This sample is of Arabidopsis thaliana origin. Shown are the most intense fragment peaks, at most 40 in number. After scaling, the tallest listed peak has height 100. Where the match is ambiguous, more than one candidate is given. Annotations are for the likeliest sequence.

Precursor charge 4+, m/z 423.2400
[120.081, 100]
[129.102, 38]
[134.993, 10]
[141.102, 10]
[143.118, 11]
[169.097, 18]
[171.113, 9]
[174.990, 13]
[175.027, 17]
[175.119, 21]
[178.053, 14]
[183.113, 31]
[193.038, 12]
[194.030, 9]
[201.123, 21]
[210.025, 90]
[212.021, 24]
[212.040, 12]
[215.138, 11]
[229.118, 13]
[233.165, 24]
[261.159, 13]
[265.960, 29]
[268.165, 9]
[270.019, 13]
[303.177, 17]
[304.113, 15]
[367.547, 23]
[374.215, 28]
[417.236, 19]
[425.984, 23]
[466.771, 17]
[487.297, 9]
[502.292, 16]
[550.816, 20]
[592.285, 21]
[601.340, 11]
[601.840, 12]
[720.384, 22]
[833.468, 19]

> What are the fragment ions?
120.08 -> immonium F | 175.12 -> y1 | 201.12 -> a2 | 229.12 -> b2 | 268.17 -> internal PAV | 367.55 -> y9+++ | 417.24 -> y6++ | 466.77 -> y7++ | 502.29 -> y8++ | 550.82 -> y9++ | 592.29 -> y4 | 601.34 -> y10++ | 601.84 -> y10++ 13C | 720.38 -> y5 | 833.47 -> y6

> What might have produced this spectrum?
EVFLTPAVLKEC[Carbamidomethyl]KR (0.99)